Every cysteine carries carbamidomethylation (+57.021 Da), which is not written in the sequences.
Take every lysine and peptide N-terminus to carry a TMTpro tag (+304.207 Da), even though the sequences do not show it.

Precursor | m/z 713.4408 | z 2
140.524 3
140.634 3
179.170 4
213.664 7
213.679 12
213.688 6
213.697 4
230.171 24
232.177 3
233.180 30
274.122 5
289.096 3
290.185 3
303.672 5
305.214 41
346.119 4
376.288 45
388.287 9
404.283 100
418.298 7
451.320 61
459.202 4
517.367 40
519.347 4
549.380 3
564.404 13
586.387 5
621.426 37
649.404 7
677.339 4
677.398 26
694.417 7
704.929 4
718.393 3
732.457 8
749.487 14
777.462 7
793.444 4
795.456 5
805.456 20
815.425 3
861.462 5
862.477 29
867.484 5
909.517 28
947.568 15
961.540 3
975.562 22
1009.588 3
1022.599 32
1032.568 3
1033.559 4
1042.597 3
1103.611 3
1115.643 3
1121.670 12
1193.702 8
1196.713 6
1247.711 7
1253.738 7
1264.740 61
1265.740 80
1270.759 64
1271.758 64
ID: VLCQGLK, probability 99%
Elemental formula: C51[13C]14H114N12[15N]4O16S
Calculated monoisotopic mass: 1424.8671 Da
Matched intensity: 53%
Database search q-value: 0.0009
Protein: Ribonuclease inhibitor (RNH1, P13489)
Measured neutral mass: 1424.867 Da
Explained peaks:
140.524 3 unassigned
140.634 3 unassigned
179.170 4 unassigned
213.664 7 unassigned
213.679 12 unassigned
213.688 6 unassigned
213.697 4 unassigned
230.171 24 unassigned
232.177 3 unassigned
233.180 30 unassigned
274.122 5 internal-LC
289.096 3 internal-CQ
290.185 3 unassigned
303.672 5 unassigned
305.214 41 tag ion
346.119 4 internal-CQG
376.288 45 a1
388.287 9 unassigned
404.283 100 b1
418.298 7 unassigned
451.320 61 y1
459.202 4 internal-LCQG
517.367 40 b2
519.347 4 unassigned
549.380 3 unassigned
564.404 13 y2
586.387 5 unassigned
621.426 37 y3
649.404 7 a3
677.339 4 unassigned
677.398 26 b3
694.417 7 unassigned
704.929 4 precursor-NH3²⁺
718.393 3 unassigned
732.457 8 y4-NH3
749.487 14 y4
777.462 7 a4
793.444 4 unassigned
795.456 5 unassigned
805.456 20 b4
815.425 3 unassigned
861.462 5 unassigned
862.477 29 b5
867.484 5 unassigned
909.517 28 y5
947.568 15 a6
961.540 3 unassigned
975.562 22 b6
1009.588 3 unassigned
1022.599 32 y6
1032.568 3 unassigned
1033.559 4 unassigned
1042.597 3 unassigned
1103.611 3 unassigned
1115.643 3 unassigned
1121.670 12 unassigned
1193.702 8 unassigned
1196.713 6 unassigned
1247.711 7 unassigned
1253.738 7 unassigned
1264.740 61 unassigned
1265.740 80 unassigned
1270.759 64 unassigned
1271.758 64 unassigned

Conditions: Organism: Homo sapiens. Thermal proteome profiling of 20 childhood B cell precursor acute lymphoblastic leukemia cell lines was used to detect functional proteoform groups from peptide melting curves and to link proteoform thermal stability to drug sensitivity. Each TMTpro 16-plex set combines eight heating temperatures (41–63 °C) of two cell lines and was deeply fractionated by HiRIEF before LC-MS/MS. The sample: material: cells; health: childhood B cell precursor acute lymphoblastic leukemia; extract: soluble protein after heat treatment; fraction: 56. Enzyme used for proteolysis: trypsin. Instrument and fragmentation method: Q Exactive HF, HCD.